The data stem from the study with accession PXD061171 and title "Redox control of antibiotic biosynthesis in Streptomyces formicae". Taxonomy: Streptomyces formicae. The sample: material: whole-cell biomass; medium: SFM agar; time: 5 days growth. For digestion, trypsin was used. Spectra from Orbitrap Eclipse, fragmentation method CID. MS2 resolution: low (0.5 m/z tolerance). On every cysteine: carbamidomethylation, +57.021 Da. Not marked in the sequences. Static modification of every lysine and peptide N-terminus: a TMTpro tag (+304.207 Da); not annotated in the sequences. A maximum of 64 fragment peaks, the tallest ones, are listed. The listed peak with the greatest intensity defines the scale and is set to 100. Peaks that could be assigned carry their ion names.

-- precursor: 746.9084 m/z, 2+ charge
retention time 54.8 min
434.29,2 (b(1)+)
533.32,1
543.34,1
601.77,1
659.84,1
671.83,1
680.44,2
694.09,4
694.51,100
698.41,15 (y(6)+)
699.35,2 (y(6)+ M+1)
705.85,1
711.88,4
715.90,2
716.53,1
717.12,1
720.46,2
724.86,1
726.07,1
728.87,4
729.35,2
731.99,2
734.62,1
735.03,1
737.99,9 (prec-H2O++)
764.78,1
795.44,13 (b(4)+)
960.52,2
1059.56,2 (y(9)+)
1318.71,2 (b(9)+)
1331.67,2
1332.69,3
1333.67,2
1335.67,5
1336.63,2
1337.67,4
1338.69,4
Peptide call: EVFDHTSVVR
Reliability: confident, 99%
Next best: none
PTMs: only the fixed ones
Elemental formula: C60[13C]7H106N16[15N]2O20
Theoretical neutral mass: 1491.8006 Da
Precursor error: +1.1 ppm
Explained intensity: 22%
Peptide ends: one end was not made by the enzyme